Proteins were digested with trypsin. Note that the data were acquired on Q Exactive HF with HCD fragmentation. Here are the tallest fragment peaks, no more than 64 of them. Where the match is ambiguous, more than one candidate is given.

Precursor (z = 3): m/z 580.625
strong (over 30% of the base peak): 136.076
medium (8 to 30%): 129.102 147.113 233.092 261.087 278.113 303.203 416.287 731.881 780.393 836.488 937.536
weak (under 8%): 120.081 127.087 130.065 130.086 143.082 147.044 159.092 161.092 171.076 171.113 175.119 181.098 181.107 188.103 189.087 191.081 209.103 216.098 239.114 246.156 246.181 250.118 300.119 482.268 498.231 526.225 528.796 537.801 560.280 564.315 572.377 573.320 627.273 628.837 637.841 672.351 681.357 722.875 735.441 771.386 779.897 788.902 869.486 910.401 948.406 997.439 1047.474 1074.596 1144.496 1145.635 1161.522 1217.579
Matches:
1. YNTSEAHTTYGVIGVK	0.99
Modified residues: none
Calculated monoisotopic mass: 1738.8526 Da
Intensity explained: 81%
Backbone bonds with an ion: 14 of 15
Order not shown by the fragments: G11-V12
Fragment matches:
- 129.10: y1-H2O
- 130.09: y1-NH3
- 136.08: Y immonium
- 147.11: y1
- 161.09: int(TS-CO)
- 171.08: int(TS-H2O)
- 171.11: int(IG)
- 181.11: int(AH-CO)
- 188.10: int(NT-CO)
- 189.09: int(TS)
- 209.10: int(AH)
- 216.10: int(NT)
- 239.11: int(HT)
- 246.18: y2
- 250.12: a2
- 261.09: b2-NH3
- 278.11: b2
- 303.20: y3
- 416.29: y4
- 528.80: y10-H2O++
- 537.80: y10++
- 564.32: y11-H2O++
- 572.38: y6
- 573.32: y11++
- 628.84: y12-H2O++
- 637.84: y12++
- 672.35: y13-H2O++
- 681.36: y13++
- 722.88: y14-H2O++
- 731.88: y14++
- 735.44: y7
- 779.90: y15-H2O++
- 780.39: y15-NH3++
- 788.90: y15++
- 836.49: y8
- 937.54: y9
- 1074.60: y10
- 1145.64: y11